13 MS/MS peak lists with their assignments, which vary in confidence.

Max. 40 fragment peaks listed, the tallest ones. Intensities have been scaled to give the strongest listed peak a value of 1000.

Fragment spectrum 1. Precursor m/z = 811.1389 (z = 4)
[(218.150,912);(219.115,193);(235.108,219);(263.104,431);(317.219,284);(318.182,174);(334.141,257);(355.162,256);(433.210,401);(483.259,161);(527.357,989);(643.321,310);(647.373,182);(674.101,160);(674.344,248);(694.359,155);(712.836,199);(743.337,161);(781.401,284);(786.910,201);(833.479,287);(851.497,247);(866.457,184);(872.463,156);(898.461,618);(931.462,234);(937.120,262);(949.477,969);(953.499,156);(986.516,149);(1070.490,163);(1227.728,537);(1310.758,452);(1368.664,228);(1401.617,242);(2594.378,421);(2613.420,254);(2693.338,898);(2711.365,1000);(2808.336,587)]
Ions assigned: 218.150 y2, 219.115 AF internal, 235.108 FD-CO internal, 263.104 FD internal, 317.219 y3, 318.182 b3, 334.141 AFD internal, 355.162 PEQ internal, 433.210 b4, 483.259 PEQK internal, 527.357 y5, 694.359 y6, 851.497 y9-H3PO4, 931.462 y9-H2O, 937.120 y25+++, 949.477 y9, 1401.617 y13, 2711.365 y25-H3PO4
Candidates, best first:
1. VAFDPEQKPLHGVLKT[Phospho]PTSS[Phospho]PASS[Phospho]PLVAK	possible
2. VAFDPEQKPLHGVLKT[Phospho]PTS[Phospho]SPASS[Phospho]PLVAK	unlikely
3. VAFDPEQKPLHGVLKT[Phospho]PT[Phospho]SSPASS[Phospho]PLVAK	unlikely
The doubt is over which residue is modified.

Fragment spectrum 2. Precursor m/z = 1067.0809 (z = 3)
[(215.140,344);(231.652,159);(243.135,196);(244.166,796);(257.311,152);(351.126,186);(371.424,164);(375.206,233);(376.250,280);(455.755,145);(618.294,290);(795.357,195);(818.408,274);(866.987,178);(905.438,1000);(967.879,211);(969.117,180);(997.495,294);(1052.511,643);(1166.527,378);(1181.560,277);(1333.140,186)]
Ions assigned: 215.140 a2, 243.135 b2, 244.166 y2, 375.206 y3, 618.294 y5, 818.408 y7, 905.438 y8, 997.495 b9-H3PO4, 1052.511 y9, 1166.527 b10, 1181.560 y10
Candidates, best first:
1. LEDS[Phospho]EVRSVAS[Phospho]NQS[Phospho]EM[Oxidation]EFSSLQDMPK	unlikely
2. LEDSEVRS[Phospho]VAS[Phospho]NQS[Phospho]EM[Oxidation]EFSSLQDMPK	unlikely
The doubt is over which residue is modified.

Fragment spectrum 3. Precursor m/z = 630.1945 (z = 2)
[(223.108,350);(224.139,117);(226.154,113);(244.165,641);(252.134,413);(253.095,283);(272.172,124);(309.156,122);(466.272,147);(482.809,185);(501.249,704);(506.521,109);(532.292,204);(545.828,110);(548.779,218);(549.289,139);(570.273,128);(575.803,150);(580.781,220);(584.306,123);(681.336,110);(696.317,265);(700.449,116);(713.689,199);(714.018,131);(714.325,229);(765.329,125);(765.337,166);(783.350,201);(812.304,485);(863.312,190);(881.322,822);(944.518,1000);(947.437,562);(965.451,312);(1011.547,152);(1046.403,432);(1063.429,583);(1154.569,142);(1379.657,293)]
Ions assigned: 226.154 y2-H2O, 244.165 y2, 253.095 a2, 501.249 y4, 570.273 y5-H3PO4, 714.325 y7-H3PO4, 812.304 y7, 881.322 y8-H3PO4
Candidates, best first:
1. S[Phospho]LS[Phospho]GSS[Phospho]PC[Carbamidomethyl]PK	probable

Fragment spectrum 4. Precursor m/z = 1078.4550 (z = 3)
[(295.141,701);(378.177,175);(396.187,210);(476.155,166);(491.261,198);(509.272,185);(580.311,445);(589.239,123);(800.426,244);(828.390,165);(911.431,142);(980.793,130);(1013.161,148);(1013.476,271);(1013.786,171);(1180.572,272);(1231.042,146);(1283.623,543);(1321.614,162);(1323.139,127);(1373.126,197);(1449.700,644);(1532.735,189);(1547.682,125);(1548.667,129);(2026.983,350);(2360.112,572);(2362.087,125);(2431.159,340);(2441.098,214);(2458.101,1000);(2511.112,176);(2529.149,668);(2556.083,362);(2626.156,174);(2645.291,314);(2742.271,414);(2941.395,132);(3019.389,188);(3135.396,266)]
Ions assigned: 295.141 b3-H3PO4, 396.187 b4-H3PO4, 476.155 b4-H2O, 509.272 b5-H3PO4, 580.311 b6-H3PO4, 589.239 b5-H2O, 800.426 y7, 1283.623 y12, 1321.614 y25-H3PO4++, 1449.700 y14-H3PO4, 1547.682 y14, 2458.101 y23-H3PO4, 2529.149 y24-H3PO4, 2556.083 y23
Candidates, best first:
1. S[Phospho]PQTLAPVGEDAMKT[Phospho]PS[Phospho]PAAEDAREPEAK	probable

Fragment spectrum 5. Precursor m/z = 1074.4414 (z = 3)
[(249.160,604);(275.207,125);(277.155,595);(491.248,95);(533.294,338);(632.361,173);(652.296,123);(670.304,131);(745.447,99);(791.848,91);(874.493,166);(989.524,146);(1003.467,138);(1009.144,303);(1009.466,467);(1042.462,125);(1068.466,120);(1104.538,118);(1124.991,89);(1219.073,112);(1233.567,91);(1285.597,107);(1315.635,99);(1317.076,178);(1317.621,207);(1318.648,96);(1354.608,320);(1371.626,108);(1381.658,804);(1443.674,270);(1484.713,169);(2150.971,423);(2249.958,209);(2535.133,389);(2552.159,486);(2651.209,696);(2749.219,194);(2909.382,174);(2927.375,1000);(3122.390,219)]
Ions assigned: 249.160 a2, 275.207 y2, 277.155 b2, 491.248 b4, 533.294 y4, 632.361 y5, 745.447 y6, 791.848 y13-H3PO4++, 874.493 y7, 989.524 y8, 1068.466 b9, 1104.538 y9, 1233.567 y10, 1443.674 b14-H3PO4
Candidates, best first:
1. YLVDGT[Phospho]KPNAGSEEIS[Phospho]S[Phospho]EDDELVEEKK	possible
2. YLVDGTKPNAGS[Phospho]EEIS[Phospho]S[Phospho]EDDELVEEKK	unlikely
The doubt is over which residue is modified.

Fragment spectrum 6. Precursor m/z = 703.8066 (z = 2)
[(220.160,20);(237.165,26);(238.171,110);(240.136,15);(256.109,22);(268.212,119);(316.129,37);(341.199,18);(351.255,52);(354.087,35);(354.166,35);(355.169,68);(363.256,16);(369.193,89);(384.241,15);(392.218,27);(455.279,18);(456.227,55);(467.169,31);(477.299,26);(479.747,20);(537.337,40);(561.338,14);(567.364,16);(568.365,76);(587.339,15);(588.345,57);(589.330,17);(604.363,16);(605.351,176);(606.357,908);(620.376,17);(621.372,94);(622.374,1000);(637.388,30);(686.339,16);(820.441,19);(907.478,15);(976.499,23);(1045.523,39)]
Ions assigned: 392.218 y4, 820.441 y8, 907.478 y9, 976.499 y10-H3PO4
Candidates, best first:
1. TGSSS[Phospho]SSDLISGTK	unlikely
2. TGSS[Phospho]SSSDLISGTK	unlikely
3. TGS[Phospho]SSSSDLISGTK	unlikely
4. T[Phospho]GSSSSSDLISGTK	unlikely
The doubt is over which residue is modified.

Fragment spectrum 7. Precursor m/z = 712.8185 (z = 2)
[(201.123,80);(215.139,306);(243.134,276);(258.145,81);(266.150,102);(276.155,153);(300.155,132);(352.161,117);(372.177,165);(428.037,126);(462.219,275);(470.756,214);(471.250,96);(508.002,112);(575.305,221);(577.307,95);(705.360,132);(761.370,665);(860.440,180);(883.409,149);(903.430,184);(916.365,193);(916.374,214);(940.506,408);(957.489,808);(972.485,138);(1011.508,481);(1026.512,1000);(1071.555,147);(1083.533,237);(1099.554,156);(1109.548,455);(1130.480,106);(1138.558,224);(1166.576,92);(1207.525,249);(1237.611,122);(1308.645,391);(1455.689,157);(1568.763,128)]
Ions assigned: 258.145 y2-H2O, 276.155 y2, 300.155 GEI internal, 372.177 y7-H2O++, 462.219 y4, 575.305 y5, 761.370 y7, 860.440 y8, 957.489 y9, 1026.512 y10-H3PO4, 1207.525 y11-H2O
Candidates, best first:
1. AAGTS[Phospho]PVGEIGEEK	probable

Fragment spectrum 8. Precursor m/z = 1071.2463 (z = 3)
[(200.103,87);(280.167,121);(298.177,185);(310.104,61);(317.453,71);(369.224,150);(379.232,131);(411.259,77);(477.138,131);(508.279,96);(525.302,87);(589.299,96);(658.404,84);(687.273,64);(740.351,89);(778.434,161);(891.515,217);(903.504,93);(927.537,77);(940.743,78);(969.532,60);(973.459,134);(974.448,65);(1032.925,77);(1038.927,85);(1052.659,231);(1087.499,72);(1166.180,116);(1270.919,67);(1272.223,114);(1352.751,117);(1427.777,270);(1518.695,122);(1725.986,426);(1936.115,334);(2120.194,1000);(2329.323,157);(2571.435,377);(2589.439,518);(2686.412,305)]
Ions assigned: 280.167 b3-H2O, 298.177 b3, 411.259 b4, 508.279 b5-NH3, 525.302 b5, 778.434 y6, 891.515 y7, 1427.777 y12, 2589.439 y24-H3PO4
Candidates, best first:
1. PSLLNPTGSILVSS[Phospho]PLKPNPLDLPQLQHR	unlikely
2. PSLLNPTGS[Phospho]ILVSSPLKPNPLDLPQLQHR	unlikely
3. PSLLNPTGSILVS[Phospho]SPLKPNPLDLPQLQHR	unlikely
4. PSLLNPT[Phospho]GSILVSSPLKPNPLDLPQLQHR	unlikely
The doubt is over which residue is modified.

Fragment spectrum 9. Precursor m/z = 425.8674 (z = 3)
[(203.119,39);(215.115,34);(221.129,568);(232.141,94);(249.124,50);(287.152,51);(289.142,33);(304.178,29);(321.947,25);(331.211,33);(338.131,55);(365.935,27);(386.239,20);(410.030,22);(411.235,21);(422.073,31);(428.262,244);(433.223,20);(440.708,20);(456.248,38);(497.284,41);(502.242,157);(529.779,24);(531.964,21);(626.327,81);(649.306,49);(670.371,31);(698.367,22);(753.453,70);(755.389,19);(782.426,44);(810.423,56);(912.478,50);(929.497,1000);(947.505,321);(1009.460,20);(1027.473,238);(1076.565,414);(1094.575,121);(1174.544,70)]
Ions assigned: 215.115 y2-NH3, 221.129 a2, 232.141 y2, 249.124 b2, 304.178 FR internal, 331.211 y3, 411.235 y4-NH3, 428.262 y4, 433.223 FRE internal, 440.708 y7++, 497.284 y5-H3PO4, 626.327 y6-H3PO4, 782.426 y7-H3PO4, 929.497 y8-H3PO4, 1009.460 y8-H2O, 1027.473 y8, 1076.565 y9-H3PO4, 1174.544 y9
Candidates, best first:
1. TFFRES[Phospho]PVGR	confident

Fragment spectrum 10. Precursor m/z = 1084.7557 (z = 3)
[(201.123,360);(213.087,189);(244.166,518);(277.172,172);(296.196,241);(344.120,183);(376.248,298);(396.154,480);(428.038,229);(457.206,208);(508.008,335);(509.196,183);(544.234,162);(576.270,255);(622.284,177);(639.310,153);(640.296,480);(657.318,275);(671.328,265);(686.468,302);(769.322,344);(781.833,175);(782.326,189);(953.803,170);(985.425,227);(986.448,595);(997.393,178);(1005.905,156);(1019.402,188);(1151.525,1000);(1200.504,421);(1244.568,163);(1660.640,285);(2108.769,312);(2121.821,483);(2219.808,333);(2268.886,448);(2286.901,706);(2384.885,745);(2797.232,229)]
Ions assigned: 201.123 b2, 244.166 y2, 296.196 b3-H2O, 344.120 NND internal, 457.206 LNND internal, 639.310 b6-H2O, 640.296 b6-NH3, 657.318 b6, 985.425 y8, 2108.769 y18-H3PO4, 2384.885 y20-H3PO4
Candidates, best first:
1. LSLNNDIFEANSDS[Phospho]DQQS[Phospho]ETKEDTS[Phospho]PK	unlikely
2. LSLNNDIFEANS[Phospho]DSDQQS[Phospho]ETKEDTS[Phospho]PK	unlikely
3. LSLNNDIFEANS[Phospho]DS[Phospho]DQQSETKEDTS[Phospho]PK	unlikely
The doubt is over which residue is modified.

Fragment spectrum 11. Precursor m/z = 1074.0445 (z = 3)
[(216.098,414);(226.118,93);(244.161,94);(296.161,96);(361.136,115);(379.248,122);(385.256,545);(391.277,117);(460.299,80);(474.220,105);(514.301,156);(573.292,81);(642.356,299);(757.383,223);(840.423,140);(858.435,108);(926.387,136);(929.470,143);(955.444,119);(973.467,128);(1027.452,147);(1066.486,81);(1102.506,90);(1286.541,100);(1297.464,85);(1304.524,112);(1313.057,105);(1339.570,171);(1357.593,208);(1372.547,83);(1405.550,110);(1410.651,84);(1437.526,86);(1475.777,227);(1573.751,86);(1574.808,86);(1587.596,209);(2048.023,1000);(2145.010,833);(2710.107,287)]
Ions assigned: 216.098 b2, 385.256 y3, 514.301 y4, 642.356 y5, 757.383 y6, 840.423 y7-H2O, 858.435 y7, 955.444 y8-H2O, 973.467 y8, 1102.506 y9, 1286.541 y11-H3PO4, 1357.593 y12-H3PO4
Candidates, best first:
1. SQS[Phospho]DLDDQHDYDS[Phospho]VAS[Phospho]DEDTDQEPLR	possible
2. SQS[Phospho]DLDDQHDY[Phospho]DSVAS[Phospho]DEDTDQEPLR	unlikely
3. SQSDLDDQHDY[Phospho]DS[Phospho]VAS[Phospho]DEDTDQEPLR	unlikely
The doubt is over which residue is modified.

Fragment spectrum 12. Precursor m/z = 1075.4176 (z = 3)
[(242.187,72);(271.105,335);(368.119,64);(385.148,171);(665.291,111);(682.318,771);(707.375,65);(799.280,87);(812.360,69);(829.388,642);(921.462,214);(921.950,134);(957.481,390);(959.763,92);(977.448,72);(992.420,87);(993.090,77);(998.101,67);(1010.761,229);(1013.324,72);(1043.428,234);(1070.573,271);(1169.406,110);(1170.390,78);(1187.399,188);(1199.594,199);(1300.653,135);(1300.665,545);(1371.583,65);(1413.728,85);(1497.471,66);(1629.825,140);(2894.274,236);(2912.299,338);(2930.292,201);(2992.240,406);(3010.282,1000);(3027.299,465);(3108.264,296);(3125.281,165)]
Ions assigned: 242.187 LK internal, 271.105 y2, 368.119 y3-NH3, 385.148 y3, 665.291 y6-NH3, 682.318 y6, 707.375 y12++, 812.360 y7-NH3, 829.388 y7, 921.462 y16++, 957.481 y8, 1013.324 b17++, 1070.573 y9, 1199.594 y10, 1300.653 y11, 1371.583 b24-H3PO4++, 1413.728 y12, 1497.471 b13-H3PO4, 1629.825 y14
Candidates, best first:
1. DTYS[Phospho]DRS[Phospho]GSSS[Phospho]PDSEITELKFPSINHD	unlikely
2. DTYS[Phospho]DRSGSS[Phospho]S[Phospho]PDSEITELKFPSINHD	unlikely
3. DTYS[Phospho]DRSGS[Phospho]SS[Phospho]PDSEITELKFPSINHD	unlikely
4. DT[Phospho]YS[Phospho]DRSGSSS[Phospho]PDSEITELKFPSINHD	unlikely
The doubt is over which residue is modified.

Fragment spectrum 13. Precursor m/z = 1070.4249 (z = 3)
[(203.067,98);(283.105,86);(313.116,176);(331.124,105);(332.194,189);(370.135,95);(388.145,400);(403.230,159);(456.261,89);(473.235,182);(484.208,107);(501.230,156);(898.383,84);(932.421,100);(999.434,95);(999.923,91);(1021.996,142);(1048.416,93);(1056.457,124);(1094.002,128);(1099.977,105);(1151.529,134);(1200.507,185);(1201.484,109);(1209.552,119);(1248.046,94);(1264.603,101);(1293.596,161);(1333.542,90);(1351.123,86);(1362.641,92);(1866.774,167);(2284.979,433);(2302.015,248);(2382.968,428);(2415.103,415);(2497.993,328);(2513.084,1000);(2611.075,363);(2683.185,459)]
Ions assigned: 203.067 b2, 313.116 b3-H2O, 331.124 b3, 332.194 y3, 370.135 b4-H2O, 388.145 b4, 403.230 y4, 473.235 a5, 484.208 b5-NH3, 501.230 b5, 1048.416 y19-H3PO4++, 2382.968 y22-H3PO4, 2497.993 y23-H3PO4, 2611.075 y24-H3PO4
Candidates, best first:
1. DSQGLLDSSLMAS[Phospho]GTASRS[Phospho]EDEES[Phospho]LAGQK	unlikely
2. DSQGLLDSSLMASGTAS[Phospho]RS[Phospho]EDEES[Phospho]LAGQK	unlikely
3. DSQGLLDSSLMAS[Phospho]GTAS[Phospho]RSEDEES[Phospho]LAGQK	unlikely
4. DSQGLLDSSLMASGT[Phospho]ASRS[Phospho]EDEES[Phospho]LAGQK	unlikely
The doubt is over which residue is modified.

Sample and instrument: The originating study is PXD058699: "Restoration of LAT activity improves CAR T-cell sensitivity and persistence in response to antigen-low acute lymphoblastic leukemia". Sample from Homo sapiens. Protein cleavage by trypsin. Instrument used: Q Exactive HF-X. Fragments with a clear isotope pattern were recalculated as singly charged ions.